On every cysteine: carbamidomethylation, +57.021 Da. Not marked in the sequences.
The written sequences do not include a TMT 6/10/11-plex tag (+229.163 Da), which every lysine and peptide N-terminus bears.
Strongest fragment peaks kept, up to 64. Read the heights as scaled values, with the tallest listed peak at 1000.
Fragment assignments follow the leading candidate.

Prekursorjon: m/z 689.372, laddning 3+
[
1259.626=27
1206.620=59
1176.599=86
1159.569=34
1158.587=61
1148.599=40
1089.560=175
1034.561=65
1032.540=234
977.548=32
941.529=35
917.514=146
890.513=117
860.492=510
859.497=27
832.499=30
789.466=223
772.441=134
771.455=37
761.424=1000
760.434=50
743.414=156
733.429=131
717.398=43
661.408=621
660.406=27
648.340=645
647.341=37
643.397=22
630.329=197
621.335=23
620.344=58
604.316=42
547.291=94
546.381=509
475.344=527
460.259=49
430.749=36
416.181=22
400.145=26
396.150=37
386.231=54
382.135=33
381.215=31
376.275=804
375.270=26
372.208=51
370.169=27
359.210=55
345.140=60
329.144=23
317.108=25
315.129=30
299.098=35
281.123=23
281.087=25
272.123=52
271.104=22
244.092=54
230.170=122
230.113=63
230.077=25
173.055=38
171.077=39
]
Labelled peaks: 376.275 -> y1 +K, 475.344 -> y2 +V, 546.381 -> y3 +A, 661.408 -> y4 +D, 789.466 -> y5 +Q, 890.513 -> y6 +T, 977.548 -> y7 +S, 1034.561 -> y8 +G, 1206.620 -> y10 +GD, 359.210 -> b1 +E, 460.259 -> b2 +T, 547.291 -> b3 +S, 648.340 -> b4 +T, 761.424 -> b5 +I, 860.492 -> b6 +V, 917.514 -> b7 +G, 1032.540 -> b8 +D, 1089.560 -> b9 +G, 1176.599 -> b10 +S, 643.397 -> y4-H2O, 771.455 -> y5-H2O, 772.441 -> y5-NH3, 386.231 -> y5-H2O^2+, 630.329 -> b4-H2O, 743.414 -> b5-H2O, 1158.587 -> b10-H2O, 1259.626 -> b11-H2O, 620.344 -> a4, 733.429 -> a5, 832.499 -> a6, 1148.599 -> a10, 173.055 -> internal GD, 230.077 -> internal GDG, 230.113 -> internal TQ, 244.092 -> internal QD, 272.123 -> internal VGD, 315.129 -> internal QDA, 317.108 -> internal GDGS, 329.144 -> internal VGDG, 345.140 -> internal TQD, 230.170 -> tag ion
Likeliest peptide: ETSTIVGDGSTQDAVK
Estimated probability: 0.99
Alternative assignments: n/a
Mods: only the fixed ones
Intensity explained: 91%
Bonds covered: 15 of 15
Species: Arabidopsis thaliana
Neutral mass: 2065.094 Da
Residues whose order the peaks leave open: none

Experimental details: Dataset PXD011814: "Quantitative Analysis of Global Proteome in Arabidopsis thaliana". This one is from Arabidopsis thaliana. Sample details: material: seedling. Protein digestion was performed with trypsin. The fragmentation method was HCD, and the measurements were made on Q Exactive.